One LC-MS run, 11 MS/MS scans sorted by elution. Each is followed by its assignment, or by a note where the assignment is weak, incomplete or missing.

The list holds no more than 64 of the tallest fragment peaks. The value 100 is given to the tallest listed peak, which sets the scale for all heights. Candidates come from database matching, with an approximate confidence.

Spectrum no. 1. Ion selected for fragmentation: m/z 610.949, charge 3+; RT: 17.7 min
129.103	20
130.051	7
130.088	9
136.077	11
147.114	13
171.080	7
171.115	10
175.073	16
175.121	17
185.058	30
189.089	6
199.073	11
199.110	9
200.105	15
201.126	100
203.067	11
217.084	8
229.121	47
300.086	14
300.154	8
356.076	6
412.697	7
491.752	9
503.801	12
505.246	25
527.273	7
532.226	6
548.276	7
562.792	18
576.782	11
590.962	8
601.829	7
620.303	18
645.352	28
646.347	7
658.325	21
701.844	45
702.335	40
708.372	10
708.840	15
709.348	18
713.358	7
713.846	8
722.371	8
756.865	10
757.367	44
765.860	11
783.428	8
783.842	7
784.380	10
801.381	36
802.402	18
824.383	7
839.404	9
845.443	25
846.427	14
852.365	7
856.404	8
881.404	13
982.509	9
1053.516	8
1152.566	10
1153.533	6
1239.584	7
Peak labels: 147.114 (y1 +K) | 548.276 (y4 +NTW) | 839.404 (y7 +GHP) | 1152.566 (y10 +GQQ) | 576.782 (y10++) | 658.325 (y11++ +Y) | 708.840 (y12++ +T) | 757.367 (y13++ +P) | 505.246 (y13+++) | 203.067 (b2 +DS) | 129.103 (y1-H2O) | 130.088 (y1-NH3) | 185.058 (b2-H2O) | 300.086 (b3-H2O) | 175.073 (a2) | 136.077 (imm. Y) | 709.348 (y12++ M+1)
Proposed peptide: DSDPTYGQQGHPNTWK, probability 99%
Source protein: Lipoma-preferred partner (LPP, Q93052) | Position in protein: 312-327 | Species: Homo sapiens

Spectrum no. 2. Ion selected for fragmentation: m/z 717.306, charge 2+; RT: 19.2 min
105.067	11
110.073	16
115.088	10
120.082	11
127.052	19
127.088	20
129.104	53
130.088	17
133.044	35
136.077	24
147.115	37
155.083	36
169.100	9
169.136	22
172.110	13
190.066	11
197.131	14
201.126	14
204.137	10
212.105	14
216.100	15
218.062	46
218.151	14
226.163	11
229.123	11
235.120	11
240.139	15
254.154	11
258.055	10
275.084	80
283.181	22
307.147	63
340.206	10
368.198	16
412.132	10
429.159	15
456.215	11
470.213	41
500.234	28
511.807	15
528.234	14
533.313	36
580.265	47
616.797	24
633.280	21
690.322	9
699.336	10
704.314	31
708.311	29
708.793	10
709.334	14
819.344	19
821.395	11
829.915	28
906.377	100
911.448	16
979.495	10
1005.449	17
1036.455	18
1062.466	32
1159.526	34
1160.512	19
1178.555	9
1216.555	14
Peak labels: 147.115 (y1 +K) | 307.147 (y2 +C(cam)) | 470.213 (y3 +Y) | 633.280 (y4 +Y) | 704.314 (y5 +A) | 819.344 (y6 +D) | 906.377 (y7 +S) | 1005.449 (y8 +V) | 1062.466 (y9 +G) | 1159.526 (y10 +P) | 580.265 (y10++) | 1216.555 (y11 +G) | 218.062 (b2 +C(cam)G) | 275.084 (b3 +G) | 429.159 (b5 +PG) | 528.234 (b6 +V) | 129.104 (y1-H2O) | 130.088 (y1-NH3) | 133.044 (a1) | 190.066 (a2) | 500.234 (a6) | 708.793 (prec-NH3++) | 127.088 (int GP-CO) | 155.083 (int GP) | 212.105 (int GGP) | 254.154 (int PGV) | 456.215 (int PGVSD) | 136.077 (imm. Y)
Proposed peptide: C(cam)GGPGVSDAYYC(cam)K, probability 99%
Source protein: PHD finger-like domain-containing protein 5A (PHF5A, Q7RTV0) | Position in protein: 61-73 | Species: Homo sapiens

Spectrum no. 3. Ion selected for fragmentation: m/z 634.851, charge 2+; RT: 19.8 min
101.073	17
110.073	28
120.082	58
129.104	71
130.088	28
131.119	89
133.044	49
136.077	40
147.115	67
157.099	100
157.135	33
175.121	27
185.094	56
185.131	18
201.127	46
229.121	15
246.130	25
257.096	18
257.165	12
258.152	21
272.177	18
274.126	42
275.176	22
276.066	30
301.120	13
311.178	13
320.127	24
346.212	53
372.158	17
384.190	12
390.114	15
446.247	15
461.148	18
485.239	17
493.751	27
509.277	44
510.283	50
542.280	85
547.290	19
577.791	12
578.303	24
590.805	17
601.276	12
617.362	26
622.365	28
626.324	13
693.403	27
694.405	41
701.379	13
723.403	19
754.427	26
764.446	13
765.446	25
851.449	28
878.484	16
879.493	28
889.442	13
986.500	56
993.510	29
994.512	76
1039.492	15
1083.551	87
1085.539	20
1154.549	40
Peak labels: 147.115 (y1 +K) | 617.362 (y6) | 754.427 (y7 +H) | 578.303 (y11++) | 185.131 (b2 +LA) | 129.104 (y1-H2O) | 130.088 (y1-NH3) | 157.135 (a2) | 626.324 (prec-NH3++) | 110.073 (imm. H) | 133.044 (imm. C(cam))
Proposed peptide: LAGC(cam)IHGLSNVK, probability 80%

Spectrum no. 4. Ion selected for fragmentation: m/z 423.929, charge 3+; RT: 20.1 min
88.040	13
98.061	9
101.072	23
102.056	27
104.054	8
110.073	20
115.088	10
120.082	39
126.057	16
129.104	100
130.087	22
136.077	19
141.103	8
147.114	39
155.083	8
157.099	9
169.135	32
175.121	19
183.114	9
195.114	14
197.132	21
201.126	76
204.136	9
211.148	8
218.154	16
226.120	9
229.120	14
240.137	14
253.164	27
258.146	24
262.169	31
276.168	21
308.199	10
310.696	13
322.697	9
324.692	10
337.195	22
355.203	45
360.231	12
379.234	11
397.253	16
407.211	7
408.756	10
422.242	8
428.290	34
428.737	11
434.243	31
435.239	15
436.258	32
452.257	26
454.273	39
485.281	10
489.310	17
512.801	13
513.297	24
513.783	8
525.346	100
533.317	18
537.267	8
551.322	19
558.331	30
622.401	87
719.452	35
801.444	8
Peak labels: 147.114 (y1 +K) | 218.154 (y2 +A) | 428.290 (y4 +PI) | 525.346 (y5 +P) | 622.401 (y6 +P) | 719.452 (y7 +P) | 360.231 (y7++) | 408.756 (y8++ +P) | 258.146 (b2 +EK) | 355.203 (b3 +P) | 454.273 (b4 +V) | 551.322 (b5 +P) | 276.168 (b5++) | 324.692 (b6++ +P) | 129.104 (y1-H2O) | 130.087 (y1-NH3) | 201.126 (y2-NH3) | 240.137 (b2-H2O) | 337.195 (b3-H2O) | 436.258 (b4-H2O) | 533.317 (b5-H2O) | 102.056 (a1) | 169.135 (int PV-CO) | 195.114 (int PP) | 197.132 (int PV) | 211.148 (int PI) | 308.199 (int PPI)
Proposed peptide: EKPVPPPPPIAK, probability 99%
Source protein: CD2-associated protein (CD2AP, Q9Y5K6) | Position in protein: 414-425 | Species: Homo sapiens

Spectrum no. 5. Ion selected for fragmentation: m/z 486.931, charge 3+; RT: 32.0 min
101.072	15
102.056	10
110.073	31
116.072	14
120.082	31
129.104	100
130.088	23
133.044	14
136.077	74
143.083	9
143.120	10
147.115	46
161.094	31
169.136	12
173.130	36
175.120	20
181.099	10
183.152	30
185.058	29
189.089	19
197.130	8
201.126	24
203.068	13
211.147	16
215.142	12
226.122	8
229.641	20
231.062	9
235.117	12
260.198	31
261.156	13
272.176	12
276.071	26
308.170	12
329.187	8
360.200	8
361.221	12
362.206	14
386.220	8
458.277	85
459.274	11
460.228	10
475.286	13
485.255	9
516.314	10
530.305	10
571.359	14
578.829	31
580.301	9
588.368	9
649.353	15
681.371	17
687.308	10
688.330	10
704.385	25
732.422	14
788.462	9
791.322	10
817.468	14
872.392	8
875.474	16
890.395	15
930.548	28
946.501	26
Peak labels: 147.115 (y1 +K) | 260.198 (y2 +L) | 875.474 (y7) | 946.501 (y8 +A) | 530.305 (y9++ +L) | 578.829 (y10++ +P) | 386.220 (y10+++) | 189.089 (b2 +TS) | 129.104 (y1-H2O) | 130.088 (y1-NH3) | 161.094 (a2) | 110.073 (imm. H) | 136.077 (imm. Y)
Proposed peptide: TSNPLASHDYILK, probability 99%
Source protein: Endoplasmic reticulum-Golgi intermediate compartment protein 1 (ERGIC1, Q969X5) | Position in protein: 178-190 | Species: Homo sapiens

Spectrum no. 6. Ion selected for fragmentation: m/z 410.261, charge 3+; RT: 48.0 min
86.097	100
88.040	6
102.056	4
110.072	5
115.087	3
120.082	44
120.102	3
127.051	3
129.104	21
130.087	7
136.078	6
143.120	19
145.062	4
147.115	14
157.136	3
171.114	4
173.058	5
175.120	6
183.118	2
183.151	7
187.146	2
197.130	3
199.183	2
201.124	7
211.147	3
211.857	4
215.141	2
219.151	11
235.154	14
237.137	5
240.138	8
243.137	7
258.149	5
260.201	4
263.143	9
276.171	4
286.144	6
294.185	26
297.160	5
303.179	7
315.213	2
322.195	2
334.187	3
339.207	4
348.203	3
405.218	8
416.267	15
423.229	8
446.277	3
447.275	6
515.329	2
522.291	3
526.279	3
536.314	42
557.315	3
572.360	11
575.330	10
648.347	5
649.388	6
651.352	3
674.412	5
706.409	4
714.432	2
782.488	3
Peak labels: 175.120 (y1 +R) | 303.179 (y2 +Q) | 416.267 (y3 +I) | 515.329 (y4 +V) | 572.360 (y5 +G) | 782.488 (y7 +PL) | 211.147 (b2 +LP) | 348.203 (b3 +H) | 447.275 (b4 +V) | 714.432 (b7 +PLG) | 183.151 (a2) | 334.187 (int PHV) | 86.097 (imm. L/I) | 110.072 (imm. H)
Proposed peptide: LPHVPLGVIQR, probability 90%
Source protein: Lipid droplet-regulating VLDL assembly factor AUP1 (AUP1, Q9Y679) | Position in protein: 308-318 | Species: Homo sapiens

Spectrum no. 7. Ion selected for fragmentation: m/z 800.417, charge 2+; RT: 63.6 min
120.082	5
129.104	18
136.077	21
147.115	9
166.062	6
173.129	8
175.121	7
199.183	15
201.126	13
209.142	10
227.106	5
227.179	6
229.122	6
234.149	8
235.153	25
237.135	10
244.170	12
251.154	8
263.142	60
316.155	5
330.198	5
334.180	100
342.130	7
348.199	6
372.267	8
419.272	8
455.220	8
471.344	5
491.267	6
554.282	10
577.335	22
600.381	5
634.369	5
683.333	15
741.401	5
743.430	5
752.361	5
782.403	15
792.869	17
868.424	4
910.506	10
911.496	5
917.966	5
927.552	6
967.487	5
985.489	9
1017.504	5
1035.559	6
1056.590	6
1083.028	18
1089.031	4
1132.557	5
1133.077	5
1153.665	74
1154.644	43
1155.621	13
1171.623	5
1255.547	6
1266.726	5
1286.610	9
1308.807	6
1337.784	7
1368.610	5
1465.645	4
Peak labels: 147.115 (y1 +K) | 234.149 (y2 +S) | 491.267 (y4 +AW) | 741.401 (y6 +HL) | 985.489 (y8 +ED) | 1286.610 (y11 +DSV) | 201.126 (b2 +LS) | 129.104 (y1-H2O) | 967.487 (y8-H2O) | 173.129 (a2)
Proposed peptide: LSIDSVEDHLAWSK, probability 85%
Source protein: Peroxiredoxin-6 (PRDX6, P30041) | Position in protein: 71-84 | Species: Homo sapiens

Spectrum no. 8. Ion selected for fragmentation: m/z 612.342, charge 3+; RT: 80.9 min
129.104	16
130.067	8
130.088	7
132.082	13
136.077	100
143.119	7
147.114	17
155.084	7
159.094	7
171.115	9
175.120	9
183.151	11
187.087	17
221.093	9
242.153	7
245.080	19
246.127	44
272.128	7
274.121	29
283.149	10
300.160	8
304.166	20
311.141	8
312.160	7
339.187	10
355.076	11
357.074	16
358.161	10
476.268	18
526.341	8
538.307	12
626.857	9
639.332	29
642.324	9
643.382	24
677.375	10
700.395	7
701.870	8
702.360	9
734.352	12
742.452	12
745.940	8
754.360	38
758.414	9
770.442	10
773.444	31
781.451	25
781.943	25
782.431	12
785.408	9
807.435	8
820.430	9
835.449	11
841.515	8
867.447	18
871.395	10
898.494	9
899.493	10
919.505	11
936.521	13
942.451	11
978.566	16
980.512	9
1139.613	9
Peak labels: 147.114 (y1 +K) | 643.382 (y7) | 742.452 (y8 +V) | 841.515 (y9 +V) | 781.451 (y16++) | 274.121 (b2 +SW) | 129.104 (y1-H2O) | 130.088 (y1-NH3) | 246.127 (a2) | 300.160 (int ADL) | 159.094 (imm. W)
Proposed peptide: SWADLVNAHVVPGSGVVK, probability 90%
Source protein: Uridine 5'-monophosphate synthase (UMPS, P11172) | Position in protein: 335-352 | Species: Homo sapiens

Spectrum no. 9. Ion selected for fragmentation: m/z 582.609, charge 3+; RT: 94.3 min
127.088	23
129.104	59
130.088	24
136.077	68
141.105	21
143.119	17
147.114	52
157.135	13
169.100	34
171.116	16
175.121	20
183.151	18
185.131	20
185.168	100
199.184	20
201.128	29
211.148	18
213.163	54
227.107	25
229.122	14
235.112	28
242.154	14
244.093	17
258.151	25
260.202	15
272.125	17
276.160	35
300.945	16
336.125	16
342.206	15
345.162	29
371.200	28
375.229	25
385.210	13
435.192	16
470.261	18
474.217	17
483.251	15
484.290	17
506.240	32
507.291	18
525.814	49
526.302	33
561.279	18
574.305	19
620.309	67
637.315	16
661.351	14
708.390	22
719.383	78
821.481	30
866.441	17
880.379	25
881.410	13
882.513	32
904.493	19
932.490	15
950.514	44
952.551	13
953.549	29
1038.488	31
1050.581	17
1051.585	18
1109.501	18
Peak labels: 147.114 (y1 +K) | 276.160 (y2 +E) | 375.229 (y3 +V) | 620.309 (y5 +NM) | 719.383 (y6 +V) | 866.441 (y7 +F) | 1038.488 (y9 +GD) | 435.192 (b4) | 130.088 (y1-NH3) | 258.151 (y2-H2O) | 129.104 (a2) | 244.093 (int AGD) | 336.125 (int GYD) | 345.162 (int VNM) | 136.077 (imm. Y)
Proposed peptide: VGYDAMAGDFVNMVEK, probability 99%
Source protein: 60 kDa heat shock protein, mitochondrial (HSPD1, P10809) | Position in protein: 501-516 | Species: Homo sapiens

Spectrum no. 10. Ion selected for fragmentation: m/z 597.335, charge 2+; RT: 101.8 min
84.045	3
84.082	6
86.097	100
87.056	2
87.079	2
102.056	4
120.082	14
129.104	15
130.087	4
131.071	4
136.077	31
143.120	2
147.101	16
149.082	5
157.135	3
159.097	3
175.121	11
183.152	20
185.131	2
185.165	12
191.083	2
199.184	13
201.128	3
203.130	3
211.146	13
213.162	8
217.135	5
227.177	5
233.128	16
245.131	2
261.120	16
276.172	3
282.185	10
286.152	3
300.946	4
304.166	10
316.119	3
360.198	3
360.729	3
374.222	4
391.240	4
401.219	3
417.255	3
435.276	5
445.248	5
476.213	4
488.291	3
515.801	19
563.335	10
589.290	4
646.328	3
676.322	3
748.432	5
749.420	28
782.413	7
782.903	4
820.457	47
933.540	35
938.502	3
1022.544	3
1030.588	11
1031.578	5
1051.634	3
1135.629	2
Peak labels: 175.121 (y1 +R) | 435.276 (y3 +FL) | 563.335 (y4 +Q) | 749.420 (y5 +W) | 820.457 (y6 +A) | 933.540 (y7 +L) | 1030.588 (y8 +P) | 515.801 (y8++) | 445.248 (b4) | 233.128 (a2) | 417.255 (a4) | 157.135 (int LA-CO) | 183.152 (int PL-CO) | 185.131 (int LA) | 211.146 (int PL) | 282.185 (int PLA) | 84.045 (imm. Q-NH3) | 86.097 (imm. L/I) | 120.082 (imm. F) | 136.077 (imm. Y)
Proposed peptide: YPLAWQFLR, probability 99%
Source protein: Endoplasmic reticulum aminopeptidase 1 (ERAP1, Q9NZ08) | Position in protein: 846-854 | Species: Homo sapiens

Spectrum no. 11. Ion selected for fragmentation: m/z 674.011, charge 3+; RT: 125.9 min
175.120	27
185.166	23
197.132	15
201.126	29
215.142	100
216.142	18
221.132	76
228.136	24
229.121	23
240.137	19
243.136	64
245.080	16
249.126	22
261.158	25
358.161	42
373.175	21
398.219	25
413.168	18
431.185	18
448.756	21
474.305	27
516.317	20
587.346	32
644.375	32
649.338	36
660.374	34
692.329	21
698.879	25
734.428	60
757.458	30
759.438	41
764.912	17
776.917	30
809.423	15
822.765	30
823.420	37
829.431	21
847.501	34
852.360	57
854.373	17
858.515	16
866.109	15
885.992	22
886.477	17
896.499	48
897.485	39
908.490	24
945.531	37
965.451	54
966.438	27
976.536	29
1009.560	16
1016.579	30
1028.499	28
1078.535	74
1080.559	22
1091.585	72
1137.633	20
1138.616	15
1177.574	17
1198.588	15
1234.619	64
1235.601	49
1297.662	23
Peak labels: 261.158 (y2 +NK) | 398.219 (y3 +H) | 692.329 (y5 +YM) | 852.360 (y6 +C(cam)) | 965.451 (y7 +I) | 1078.535 (y8 +L) | 1177.574 (y9 +V) | 1234.619 (y10 +G) | 243.136 (b2 +LE) | 358.161 (b3 +D) | 823.420 (y14-NH3++) | 215.142 (a2) | 373.175 (int DSLG) | 431.185 (int DLDS)
Proposed peptide: LEDLDSLGVLIC(cam)YMHNK, probability 99%
Source protein: Acyl-coenzyme A thioesterase 9, mitochondrial (ACOT9, Q9Y305) | Position in protein: 117-133 | Species: Homo sapiens

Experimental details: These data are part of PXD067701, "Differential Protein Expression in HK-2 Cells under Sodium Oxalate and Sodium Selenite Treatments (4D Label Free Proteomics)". Species: Homo sapiens. Sample details: strain: HK-2; material: cells. Proteolysis was carried out with trypsin. Tandem mass spectra were obtained on Q Exactive by means of HCD fragmentation.